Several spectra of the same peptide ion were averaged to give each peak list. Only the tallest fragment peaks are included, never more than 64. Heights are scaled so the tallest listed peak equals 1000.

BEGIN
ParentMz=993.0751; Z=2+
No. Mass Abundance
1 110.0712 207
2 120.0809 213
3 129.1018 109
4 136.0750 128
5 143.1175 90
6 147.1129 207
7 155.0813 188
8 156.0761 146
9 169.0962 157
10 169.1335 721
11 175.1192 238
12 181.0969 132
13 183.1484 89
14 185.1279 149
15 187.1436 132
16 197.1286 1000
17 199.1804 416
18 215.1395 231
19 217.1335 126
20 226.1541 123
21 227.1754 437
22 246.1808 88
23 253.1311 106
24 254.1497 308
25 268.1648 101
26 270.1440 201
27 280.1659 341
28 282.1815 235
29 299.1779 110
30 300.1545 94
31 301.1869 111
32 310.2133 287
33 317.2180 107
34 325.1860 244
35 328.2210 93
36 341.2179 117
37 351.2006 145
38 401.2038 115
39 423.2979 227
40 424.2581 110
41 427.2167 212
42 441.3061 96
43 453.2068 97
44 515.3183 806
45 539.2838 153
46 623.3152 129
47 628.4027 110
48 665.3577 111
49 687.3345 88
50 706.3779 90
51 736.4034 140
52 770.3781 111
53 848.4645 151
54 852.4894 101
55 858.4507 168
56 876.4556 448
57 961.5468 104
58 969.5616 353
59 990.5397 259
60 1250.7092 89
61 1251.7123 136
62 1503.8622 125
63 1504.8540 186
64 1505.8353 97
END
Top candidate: IAPVTPGVAVDLSHIPTAVK
Conf.: near certain
Modified residues: none | Formula: C91H153N23O26 | Monoisotopic mass: 1984.1357 Da | Share of listed intensity explained: 22% | Taxon: Escherichia coli
Peak annotations: imm. H 110.0712, y1-18 129.1018, y1 147.1129, b2 185.1279, y2 246.1808, b3 282.1815, y3 317.2180, y5 515.3183, y6 628.4027, y8 852.4894, y12 1250.7092, y12 13C 1251.7123, y15 1503.8622, y15 13C 1504.8540, y15 13C2 1505.8353

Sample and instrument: organism=Escherichia coli. How were the ions fragmented? By HCD.